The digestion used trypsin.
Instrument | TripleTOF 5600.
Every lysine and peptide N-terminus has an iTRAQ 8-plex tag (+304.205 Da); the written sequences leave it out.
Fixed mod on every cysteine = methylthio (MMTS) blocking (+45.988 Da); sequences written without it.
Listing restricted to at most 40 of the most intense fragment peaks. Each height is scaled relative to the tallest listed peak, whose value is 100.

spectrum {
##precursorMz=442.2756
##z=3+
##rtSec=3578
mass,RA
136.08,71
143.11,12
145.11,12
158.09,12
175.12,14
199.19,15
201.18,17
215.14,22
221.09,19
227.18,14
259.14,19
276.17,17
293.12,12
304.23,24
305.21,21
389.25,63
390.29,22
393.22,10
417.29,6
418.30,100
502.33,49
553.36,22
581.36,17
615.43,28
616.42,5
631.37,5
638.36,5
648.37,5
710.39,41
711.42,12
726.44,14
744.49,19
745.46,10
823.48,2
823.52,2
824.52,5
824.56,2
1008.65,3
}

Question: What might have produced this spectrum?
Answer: LYELIITR
Assignment confidence: firm, 99%
Could also be: none

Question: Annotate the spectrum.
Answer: Y immonium at 136.08 | y(1)-NH3 at 158.09 | y(1) at 175.12 | IT internal at 215.14 | LI internal at 227.18 | y(2)-NH3 at 259.14 | y(2) at 276.17 | YE internal at 293.12 | whole tag at 305.21 | y(3) at 389.25 | b(1) at 418.30 | y(4) at 502.33 | a(2) at 553.36 | b(2) at 581.36 | y(5) at 615.43 | b(3) at 710.39 | y(6)-H2O at 726.44 | b(4) at 823.48